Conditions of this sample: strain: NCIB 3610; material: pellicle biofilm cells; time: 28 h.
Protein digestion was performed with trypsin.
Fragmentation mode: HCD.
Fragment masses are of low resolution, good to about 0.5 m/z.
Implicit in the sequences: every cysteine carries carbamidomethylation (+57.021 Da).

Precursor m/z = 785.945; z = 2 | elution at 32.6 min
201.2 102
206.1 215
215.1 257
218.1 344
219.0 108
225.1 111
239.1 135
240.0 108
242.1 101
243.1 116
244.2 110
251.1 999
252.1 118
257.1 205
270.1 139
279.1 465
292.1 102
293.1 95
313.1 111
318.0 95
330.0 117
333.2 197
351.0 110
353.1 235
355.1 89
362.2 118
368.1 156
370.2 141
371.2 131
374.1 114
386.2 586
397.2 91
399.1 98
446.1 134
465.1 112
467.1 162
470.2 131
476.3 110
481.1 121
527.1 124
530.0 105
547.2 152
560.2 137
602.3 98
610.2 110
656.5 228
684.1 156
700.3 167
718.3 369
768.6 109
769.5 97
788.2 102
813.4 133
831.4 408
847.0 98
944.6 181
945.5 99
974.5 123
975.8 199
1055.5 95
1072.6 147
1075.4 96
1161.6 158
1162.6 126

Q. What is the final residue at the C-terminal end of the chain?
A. Lysine, written K.

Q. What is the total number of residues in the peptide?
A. It contains 13 residues.

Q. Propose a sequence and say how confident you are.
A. ELQQQIIELNSKK [confident, 99%]

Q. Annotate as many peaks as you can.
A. 215.1 [a2+] | 225.1 [b2-H2O+] | 243.1 [b2+] | 257.1 [y2-H2O+] | 353.1 [b3-H2O+] | 362.2 [y3+] | 476.3 [y4+] | 481.1 [b4-H2O+] | 610.2 [b5-NH3+] | 700.3 [y6-H2O+] | 718.3 [y6+] | 831.4 [y7+] | 944.6 [y8+] | 945.5 [y8+ M+1] | 1055.5 [y9-NH3+] | 1072.6 [y9+]